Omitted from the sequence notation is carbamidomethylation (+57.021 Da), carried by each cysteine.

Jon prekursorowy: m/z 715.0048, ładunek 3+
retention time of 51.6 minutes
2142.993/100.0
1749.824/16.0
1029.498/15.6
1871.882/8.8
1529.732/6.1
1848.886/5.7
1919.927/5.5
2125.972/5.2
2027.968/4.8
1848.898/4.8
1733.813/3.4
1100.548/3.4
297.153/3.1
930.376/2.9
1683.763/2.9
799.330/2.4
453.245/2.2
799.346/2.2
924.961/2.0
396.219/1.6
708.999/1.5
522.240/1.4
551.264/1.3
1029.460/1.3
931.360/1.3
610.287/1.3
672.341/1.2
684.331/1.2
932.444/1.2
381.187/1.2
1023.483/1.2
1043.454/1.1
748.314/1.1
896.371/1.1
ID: DGVHFDQMIAPDNKDGQQK
Estimated confidence: 90%
Elemental formula: C90H139N27O32S
Precursor error: +5.9 ppm
Matched intensity: 68%
Backbone bonds with an ion: 8 of 18
Annotated peaks: 932.444: y8; 1029.498: y9; 1100.548: y10; 1871.882: y16; 2027.968: y18; 799.330: b7; 930.376: b8; 1043.454: b9; 522.240: b9^2; 1683.763: b15; 708.999: parent-H2O^3; 2142.993: parent

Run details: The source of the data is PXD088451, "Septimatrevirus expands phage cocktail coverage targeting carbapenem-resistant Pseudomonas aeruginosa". Cleavage enzyme: trypsin. Spectrometer: timsTOF HT.